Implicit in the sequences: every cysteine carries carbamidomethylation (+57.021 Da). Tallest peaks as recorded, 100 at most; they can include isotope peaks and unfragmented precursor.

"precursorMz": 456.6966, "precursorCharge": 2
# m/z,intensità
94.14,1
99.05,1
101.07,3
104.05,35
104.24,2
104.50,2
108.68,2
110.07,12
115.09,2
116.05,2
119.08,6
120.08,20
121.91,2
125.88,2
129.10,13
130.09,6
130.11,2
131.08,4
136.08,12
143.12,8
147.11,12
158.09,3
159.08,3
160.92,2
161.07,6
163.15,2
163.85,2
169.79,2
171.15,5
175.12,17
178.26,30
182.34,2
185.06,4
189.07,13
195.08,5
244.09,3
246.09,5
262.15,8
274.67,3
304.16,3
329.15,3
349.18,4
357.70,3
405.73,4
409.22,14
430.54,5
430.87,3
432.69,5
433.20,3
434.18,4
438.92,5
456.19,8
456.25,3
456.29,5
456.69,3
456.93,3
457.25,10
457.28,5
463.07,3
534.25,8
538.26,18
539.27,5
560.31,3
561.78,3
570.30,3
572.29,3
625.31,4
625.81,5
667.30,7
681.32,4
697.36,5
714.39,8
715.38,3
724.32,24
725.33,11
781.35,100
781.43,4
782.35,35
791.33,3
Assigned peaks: 175.12 = y1+ +R, 262.15 = y2+ +S, 409.22 = y3+ +F, 538.26 = y4+ +E, 667.30 = y5+ +E, 724.32 = y6+ +G, 781.35 = y7+ +G, 189.07 = b2+ +MG, 246.09 = b3+ +G, 158.09 = y1-NH3+, 161.07 = a2+, 244.09 = int GGE, 104.05 = Imm-M, 120.08 = Imm-F, 539.27 = y4+ M+1, 725.33 = y6+ M+1, 782.35 = y7+ M+1
Candidate peptides:
#1 MGGEEFSR (secure, 99%)
Matched intensity: 52%
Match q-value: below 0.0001
Residues whose order the peaks leave open: none

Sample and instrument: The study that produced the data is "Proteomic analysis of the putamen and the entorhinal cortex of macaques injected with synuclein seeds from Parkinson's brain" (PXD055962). Putamen and entorhinal cortex patches lysed in RIPA; 5 µg protein short SDS-PAGE, in-gel trypsin digestion, peptide extraction; label-free LC-MS/MS on Orbitrap Fusion Lumos. Experimental condition: organism: Papio (baboon). Peptides were generated by digestion with trypsin. MS instrument: Orbitrap Fusion Lumos | fragmentation: HCD.